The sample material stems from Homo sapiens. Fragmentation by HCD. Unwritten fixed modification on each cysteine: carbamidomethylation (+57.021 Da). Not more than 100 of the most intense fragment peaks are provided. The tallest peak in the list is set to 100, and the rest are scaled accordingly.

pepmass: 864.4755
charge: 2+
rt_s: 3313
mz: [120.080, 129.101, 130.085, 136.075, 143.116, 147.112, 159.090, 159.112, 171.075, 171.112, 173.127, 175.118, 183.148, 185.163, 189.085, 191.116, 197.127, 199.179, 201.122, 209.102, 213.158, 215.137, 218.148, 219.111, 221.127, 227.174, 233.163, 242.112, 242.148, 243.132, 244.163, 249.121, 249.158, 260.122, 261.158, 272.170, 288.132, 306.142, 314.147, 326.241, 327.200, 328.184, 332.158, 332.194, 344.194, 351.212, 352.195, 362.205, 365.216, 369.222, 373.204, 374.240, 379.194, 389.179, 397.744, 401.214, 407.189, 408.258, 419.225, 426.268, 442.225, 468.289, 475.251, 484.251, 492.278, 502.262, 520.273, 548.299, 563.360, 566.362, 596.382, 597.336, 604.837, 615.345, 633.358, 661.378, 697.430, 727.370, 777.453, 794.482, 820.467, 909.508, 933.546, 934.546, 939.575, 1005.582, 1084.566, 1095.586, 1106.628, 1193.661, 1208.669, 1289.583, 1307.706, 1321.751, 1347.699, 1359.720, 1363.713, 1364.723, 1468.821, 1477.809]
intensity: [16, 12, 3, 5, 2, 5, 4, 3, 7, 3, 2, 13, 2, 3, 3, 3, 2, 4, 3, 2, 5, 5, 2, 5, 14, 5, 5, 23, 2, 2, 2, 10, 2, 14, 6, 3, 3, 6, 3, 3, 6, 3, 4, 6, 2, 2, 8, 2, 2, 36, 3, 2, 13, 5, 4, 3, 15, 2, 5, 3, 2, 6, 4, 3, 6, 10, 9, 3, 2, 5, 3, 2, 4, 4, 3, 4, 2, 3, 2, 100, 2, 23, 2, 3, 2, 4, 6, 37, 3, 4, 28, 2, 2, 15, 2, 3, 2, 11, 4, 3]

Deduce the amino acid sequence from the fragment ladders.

The precursor at m/z 864.4755 with charge 2+ has a neutral mass of 1726.936 Da.

The y series goes from the C-terminus, and its starting value is water plus a proton (19.018):
y1 175.118: +156.100 = R
y2 272.170: +97.052 = P
y3 369.222: +97.052 = P
y4 468.289: +99.067 = V
y5 596.382: +128.093 = K
y6 697.430: +101.048 = T
y7 794.482: +97.052 = P
y8 909.508: +115.026 = D
y9 1095.586: +186.078 = W
y10 1208.669: +113.083 = L/I
y11 1321.751: +113.082 = L/I
y12 1468.821: +147.070 = F
From the final y ion to the full peptide (MH+): 259.12 = a gap that fits K + M (order open)

Here is the b series, read from the N-terminus and starting from a proton (1.007):
b2 189.085: +188.078 = a gap that fits G + M, or S + T (order open)
b3 260.122: +71.037 = A
b4 407.189: +147.067 = F
b5 520.273: +113.084 = L/I
b6 633.358: +113.085 = L/I
b ion 1359.720: +726.362 = an unresolved gap
From the end of the b ladder to the whole peptide (MH+, less water): 350.21 = an unresolved gap

These singly charged ions give only part of the sequence: [188.078]AFLLWDPTKVPPR. Each L may be isoleucine.

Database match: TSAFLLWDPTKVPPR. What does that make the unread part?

TS weighs 188.080, for the gap of 188.078.
Whole peptide: calculated 1726.941 Da, measured 1726.936.

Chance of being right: 0.99
Annotation: 175.118 y1+, 272.170 y2+, 369.222 y3+, 468.289 y4+, 596.382 y5+, 697.430 y6+, 794.482 y7+, 397.744 y7++, 909.508 y8+, 1095.586 y9+, 548.299 y9++, 1208.669 y10+, 604.837 y10++, 1321.751 y11+, 661.378 y11++, 1468.821 y12+, 189.085 b2+, 260.122 b3+, 407.189 b4+, 520.273 b5+, 633.358 b6+, 1359.720 b12+, 351.212 y3-H2O+, 352.195 y3-NH3+, 777.453 y7-NH3+, 171.075 b2-H2O+, 242.112 b3-H2O+, 389.179 b4-H2O+, 502.262 b5-H2O+, 615.345 b6-H2O+, 379.194 a4+, 492.278 a5+, 191.116 int AF-CO, 197.127 int VP, 199.179 int LL-CO, 219.111 int AF, 227.174 int LL, 233.163 int FL-CO, 261.158 int FL, 288.132 int SAF-H2O, 306.142 int SAF, 327.200 int PTK, 332.194 int AFL, 374.240 int FLL, 419.225 int SAFL, 426.268 int PTKV, 442.225 int DPTK, 120.080 immonium F, 159.090 immonium W